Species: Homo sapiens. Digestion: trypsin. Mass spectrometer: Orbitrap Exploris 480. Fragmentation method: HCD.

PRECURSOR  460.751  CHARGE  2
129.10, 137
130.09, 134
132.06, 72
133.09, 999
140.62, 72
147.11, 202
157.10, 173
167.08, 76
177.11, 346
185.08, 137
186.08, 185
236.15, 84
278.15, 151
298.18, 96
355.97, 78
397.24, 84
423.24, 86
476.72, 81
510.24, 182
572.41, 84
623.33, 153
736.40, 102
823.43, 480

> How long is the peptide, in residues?
A total of 8 residues.

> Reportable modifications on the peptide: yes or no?
Modifications to report: none.

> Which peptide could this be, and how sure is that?
#1 PSLLTMMK	99%

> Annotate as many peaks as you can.
y7 at 823.43, y1 at 147.11, y4 at 510.24, a2 at 157.10, y5 at 623.33, y2 at 278.15, y1-H2O at 129.10, y1-NH3 at 130.09, y6 at 736.40, b3 at 298.18, b2-H2O at 167.08

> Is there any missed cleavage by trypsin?
None present.